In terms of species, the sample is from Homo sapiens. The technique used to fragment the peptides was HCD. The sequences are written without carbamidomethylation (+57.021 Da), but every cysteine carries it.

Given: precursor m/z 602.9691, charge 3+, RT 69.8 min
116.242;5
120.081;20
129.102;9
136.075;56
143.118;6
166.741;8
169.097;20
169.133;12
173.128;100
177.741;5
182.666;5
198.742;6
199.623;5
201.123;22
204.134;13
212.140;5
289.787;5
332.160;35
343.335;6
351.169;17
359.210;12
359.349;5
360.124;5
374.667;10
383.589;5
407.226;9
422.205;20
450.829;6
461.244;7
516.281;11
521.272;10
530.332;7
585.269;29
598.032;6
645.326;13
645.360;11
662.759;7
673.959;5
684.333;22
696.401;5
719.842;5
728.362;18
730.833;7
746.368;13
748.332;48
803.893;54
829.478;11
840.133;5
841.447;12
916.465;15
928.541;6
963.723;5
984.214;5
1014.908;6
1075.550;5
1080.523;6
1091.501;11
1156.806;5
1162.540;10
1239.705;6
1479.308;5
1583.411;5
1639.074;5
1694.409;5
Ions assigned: 136.075 [Y immonium], 169.097 [int(PA)], 173.128 [a2], 201.123 [b2], 204.134 [y2], 332.160 [int(PAY)], 351.169 [y3], 374.667 [y6^2], 422.205 [y4], 516.281 [int(PAYLA)], 521.272 [y5-CH4SO], 585.269 [y5], 645.326 [int(PAYLAE)], 645.360 [b6], 684.333 [y6-CH4SO], 719.842 [y12^2], 746.368 [y13-H2O^2], 748.332 [y6], 803.893 [y14^2], 1091.501 [y9], 1162.540 [y10]
Match: SIPAYLAETLYYAM[+15.9949]KG (99%)
Mods: oxidation on M14
Monoisotopic mass: 1805.8910 Da
Mass error: -3.0 ppm
Intensity explained: 63%
Backbone bonds with an ion: 9 of 15
Taxon: Homo sapiens
Residues the ladder does not order: S1-I2, P3-A4, Y5-L6, E8-L10, K15-G16